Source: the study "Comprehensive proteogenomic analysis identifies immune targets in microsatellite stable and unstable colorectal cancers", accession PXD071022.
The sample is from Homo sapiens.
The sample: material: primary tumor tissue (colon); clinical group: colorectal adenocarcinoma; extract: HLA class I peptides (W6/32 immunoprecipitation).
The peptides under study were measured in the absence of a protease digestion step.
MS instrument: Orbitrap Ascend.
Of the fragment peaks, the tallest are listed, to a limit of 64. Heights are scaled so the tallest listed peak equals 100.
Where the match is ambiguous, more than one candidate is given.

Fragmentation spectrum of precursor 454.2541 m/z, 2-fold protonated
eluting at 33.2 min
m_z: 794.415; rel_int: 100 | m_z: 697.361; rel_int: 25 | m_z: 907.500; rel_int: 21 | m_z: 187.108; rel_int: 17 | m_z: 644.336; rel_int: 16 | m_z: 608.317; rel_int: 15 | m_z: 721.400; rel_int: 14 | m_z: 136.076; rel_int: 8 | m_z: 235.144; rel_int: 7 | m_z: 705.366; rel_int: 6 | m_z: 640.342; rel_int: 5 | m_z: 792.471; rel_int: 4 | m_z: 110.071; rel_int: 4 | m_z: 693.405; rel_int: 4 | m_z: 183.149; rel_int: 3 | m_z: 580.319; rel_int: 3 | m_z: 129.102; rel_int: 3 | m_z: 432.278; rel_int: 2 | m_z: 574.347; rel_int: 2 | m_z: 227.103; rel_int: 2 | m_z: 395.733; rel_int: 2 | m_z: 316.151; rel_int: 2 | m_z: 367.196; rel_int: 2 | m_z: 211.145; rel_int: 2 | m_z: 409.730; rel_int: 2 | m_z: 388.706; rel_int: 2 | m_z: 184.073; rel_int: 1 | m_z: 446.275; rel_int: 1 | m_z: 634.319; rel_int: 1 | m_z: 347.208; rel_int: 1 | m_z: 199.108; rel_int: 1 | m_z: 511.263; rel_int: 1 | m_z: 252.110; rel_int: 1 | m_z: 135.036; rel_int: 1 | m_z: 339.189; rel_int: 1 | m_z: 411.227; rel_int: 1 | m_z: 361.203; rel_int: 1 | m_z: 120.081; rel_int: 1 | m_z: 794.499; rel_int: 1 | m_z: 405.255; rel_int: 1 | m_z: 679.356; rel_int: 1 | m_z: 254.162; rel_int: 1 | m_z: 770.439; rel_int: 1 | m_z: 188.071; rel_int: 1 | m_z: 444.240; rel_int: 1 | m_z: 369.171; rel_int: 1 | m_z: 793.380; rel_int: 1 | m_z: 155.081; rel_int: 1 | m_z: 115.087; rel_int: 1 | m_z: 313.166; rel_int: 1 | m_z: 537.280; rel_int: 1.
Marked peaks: 187.108 y2+ +PA | 640.342 y6+ | 697.361 y7+ +G | 794.415 y8+ +P | 211.145 b2+ +LP | 721.400 b7+ | 361.203 b7++ | 409.730 b8++ +P | 679.356 y7-H2O+ | 388.706 y8-H2O++ | 347.208 b4-H2O+ | 183.149 a2+ | 693.405 a7+ | 907.500 precursor+ | 155.081 PG internal | 254.162 PR internal | 537.280 PGPRE internal | 608.317 PGPREA internal
Top candidate: LPGPREAPA [99%]
Mods: none; Monoisotopic mass: 906.4923 Da; Mass error: +1.5 ppm; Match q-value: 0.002; Organism: Homo sapiens; Precursor neutral mass: 906.494 Da; Order taken from the database: P4-A7